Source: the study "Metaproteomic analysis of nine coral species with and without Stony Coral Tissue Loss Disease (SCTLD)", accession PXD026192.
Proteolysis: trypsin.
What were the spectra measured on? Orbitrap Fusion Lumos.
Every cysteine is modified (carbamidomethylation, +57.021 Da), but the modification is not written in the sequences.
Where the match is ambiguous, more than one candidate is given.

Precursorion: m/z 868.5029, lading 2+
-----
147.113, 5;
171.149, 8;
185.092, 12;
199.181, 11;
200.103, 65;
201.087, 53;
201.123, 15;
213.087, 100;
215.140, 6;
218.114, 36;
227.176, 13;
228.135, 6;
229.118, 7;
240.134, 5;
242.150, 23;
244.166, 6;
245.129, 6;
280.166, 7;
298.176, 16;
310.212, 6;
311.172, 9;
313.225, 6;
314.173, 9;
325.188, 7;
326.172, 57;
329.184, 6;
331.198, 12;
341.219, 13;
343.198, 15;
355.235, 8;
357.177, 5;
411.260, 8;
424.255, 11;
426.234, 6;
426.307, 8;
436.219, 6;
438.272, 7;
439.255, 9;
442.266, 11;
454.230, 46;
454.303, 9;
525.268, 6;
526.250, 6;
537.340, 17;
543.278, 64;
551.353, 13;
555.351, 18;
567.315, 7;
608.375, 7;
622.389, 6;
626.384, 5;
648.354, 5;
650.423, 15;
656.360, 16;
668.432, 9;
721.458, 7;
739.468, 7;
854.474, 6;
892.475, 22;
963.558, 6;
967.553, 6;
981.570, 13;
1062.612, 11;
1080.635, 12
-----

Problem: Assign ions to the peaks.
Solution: y2 +QA 218.114, y3 +I 331.198, y5 +PN[Deamidated] 543.278, y6 +L 656.360, b2 +LL 227.176, b4 +AG 355.235, b5 +V 454.303, b6 +T 555.351, b7 +I 668.432, b8 +A 739.468, b11 +QGG 981.570, b12 +V 1080.635, y2-18 200.103, y2-17 201.087, y3-17 314.173, y5-17 526.250, b6-18 537.340, b7-18 650.423, b8-18 721.458, b11-18 963.558, a2 199.181, a5 426.307, AGV internal 228.135, LAG internal 242.150, VLP internal 310.212, LPN[Deamidated] internal 326.172, AGVT internal 329.184, LAGV internal 341.219, N[Deamidated]IQ internal 357.177, LPN[Deamidated]I internal 439.255, PN[Deamidated]IQ internal 454.230

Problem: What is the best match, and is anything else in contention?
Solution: LLAGVTIAQGGVLPN[Deamidated]IQA
Estimated confidence: fairly high, 95%

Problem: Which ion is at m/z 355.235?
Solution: The ion at m/z 355.235 is b4, corresponding to the first 4 residues (LLAG), charge 1+.

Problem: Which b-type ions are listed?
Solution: b2, b4, b5, b6, b7, b8, b11 and b12.

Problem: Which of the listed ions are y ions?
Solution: y2, y3, y5 and y6.

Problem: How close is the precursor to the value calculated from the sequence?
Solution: Calculated m/z: 868.5013; error: +1.9 ppm.